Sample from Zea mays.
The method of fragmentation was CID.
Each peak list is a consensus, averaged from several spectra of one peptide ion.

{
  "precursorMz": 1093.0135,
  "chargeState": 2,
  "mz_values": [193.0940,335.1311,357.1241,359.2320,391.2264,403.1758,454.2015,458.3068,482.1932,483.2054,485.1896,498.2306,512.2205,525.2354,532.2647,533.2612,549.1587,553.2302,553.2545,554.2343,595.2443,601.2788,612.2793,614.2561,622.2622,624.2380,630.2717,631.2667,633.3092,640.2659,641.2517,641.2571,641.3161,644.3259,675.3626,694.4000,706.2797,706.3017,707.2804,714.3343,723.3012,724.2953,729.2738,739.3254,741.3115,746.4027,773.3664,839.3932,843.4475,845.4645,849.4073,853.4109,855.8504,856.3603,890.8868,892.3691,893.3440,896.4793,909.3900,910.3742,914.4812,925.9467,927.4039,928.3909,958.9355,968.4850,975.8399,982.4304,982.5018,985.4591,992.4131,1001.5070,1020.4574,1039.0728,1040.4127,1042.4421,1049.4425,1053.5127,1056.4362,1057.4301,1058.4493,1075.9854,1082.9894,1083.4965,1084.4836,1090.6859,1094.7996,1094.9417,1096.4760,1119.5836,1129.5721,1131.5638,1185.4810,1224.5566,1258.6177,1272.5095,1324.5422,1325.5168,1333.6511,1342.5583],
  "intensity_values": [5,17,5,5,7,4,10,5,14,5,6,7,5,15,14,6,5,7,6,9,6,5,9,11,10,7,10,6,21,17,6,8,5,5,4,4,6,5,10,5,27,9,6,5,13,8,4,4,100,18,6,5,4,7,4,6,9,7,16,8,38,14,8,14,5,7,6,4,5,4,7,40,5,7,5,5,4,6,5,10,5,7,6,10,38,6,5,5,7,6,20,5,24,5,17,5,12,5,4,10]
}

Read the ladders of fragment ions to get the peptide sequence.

Converting the precursor at m/z 1093.0135 (2+) to neutral mass gives 2184.012 Da.

y series, read from the C-terminus, beginning at water plus a proton (19.018):
y(n) 532.2647: +513.2469 = an open gap
y(n) 633.3092: +101.0445 = T
y(n) 746.4027: +113.0935 = L/I
y(n) 843.4475: +97.0448 = P
y(n) 914.4812: +71.0337 = A
y(n) 1001.5070: +87.0258 = S
y(n) 1129.5721: +128.0651 = Q
y(n) 1258.6177: +129.0456 = E
What remains between the final y ion and the whole peptide (MH+)? 926.40 = an open gap

The b series goes from the N-terminus, and its starting value is a proton (1.007):
b(n) 335.1311: +334.1238 = an open gap
b(n) 482.1932: +147.0621 = F
b(n) 553.2302: +71.0370 = A
b(n) 640.2659: +87.0357 = S
b(n) 741.3115: +101.0456 = T
b(n) 927.4039: +186.0924 = W
b(n) 1056.4362: +129.0323 = E
b(n) 1342.5583: +286.1221 = an open gap

What the steps support is {334.1238}FASTWEQSAPLT{513.2469}; they leave the rest open. Leu and Ile weigh the same, so both are written L.

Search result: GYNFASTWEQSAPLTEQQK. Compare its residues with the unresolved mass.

The gap of 334.1238 is GYN, calculated 334.128.
The gap of 513.2469 is EQQK, calculated 513.255.
The peptide's calculated mass is 2184.012 Da.

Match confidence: 0.99
Matched peaks: 193.0940 = a(2); 335.1311 = b(3); 454.2015 = a(4); 482.1932 = b(4); 525.2354 = a(5); 532.2647 = y(4); 533.2612 = y(4)+i; 553.2302 = b(5); 612.2793 = a(6); 622.2622 = b(6)-18; 633.3092 = y(5); 640.2659 = b(6); 714.3343 = y(12)-17^2; 723.3012 = b(7)-18; 724.2953 = b(7)-17; 741.3115 = b(7); 746.4027 = y(6); 773.3664 = y(13)^2; 843.4475 = y(7); 896.4793 = y(8)-18; 909.3900 = b(8)-18; 910.3742 = b(8)-17; 914.4812 = y(8); 925.9467 = y(16)^2; 927.4039 = b(8); 1001.5070 = y(9); 1056.4362 = b(9); 1084.4836 = p-17^2; 1129.5721 = y(10); 1258.6177 = y(11); 1324.5422 = b(12)-18; 1325.5168 = b(12)-17; 1342.5583 = b(12)